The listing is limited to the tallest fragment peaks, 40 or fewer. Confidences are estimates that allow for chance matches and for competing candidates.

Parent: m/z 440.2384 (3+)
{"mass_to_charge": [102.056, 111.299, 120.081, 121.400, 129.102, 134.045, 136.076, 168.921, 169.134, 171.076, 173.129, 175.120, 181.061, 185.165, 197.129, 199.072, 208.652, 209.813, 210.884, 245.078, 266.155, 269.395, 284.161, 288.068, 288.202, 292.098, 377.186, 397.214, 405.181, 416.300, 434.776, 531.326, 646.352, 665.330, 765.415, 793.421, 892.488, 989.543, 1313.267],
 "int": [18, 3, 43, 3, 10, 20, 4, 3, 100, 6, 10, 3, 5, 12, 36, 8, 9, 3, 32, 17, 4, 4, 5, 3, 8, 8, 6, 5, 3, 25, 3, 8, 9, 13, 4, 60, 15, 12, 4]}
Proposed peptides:
* ESIPVFDDIRK (secure, 99%)
PTMs: none; Formula: C59H95N15O19; Calculated monoisotopic mass: 1317.6929 Da; Precursor error: +0.4 ppm; Explained intensity: 41%; Species: Bacillus subtilis
Explained peaks: 102.056 is a1, 120.081 is imm(F), 129.102 is y1-H2O, 199.072 is b2-H2O, 208.652 is y3²⁺, 397.214 is y6²⁺, 416.300 is y3, 531.326 is y4, 646.352 is y5, 793.421 is y6, 892.488 is y7, 989.543 is y8

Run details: Origin (species): Bacillus subtilis subsp. subtilis str. 168. Sample details: strain: 168. Proteolysis was carried out with trypsin. What were the spectra measured on? Q Exactive.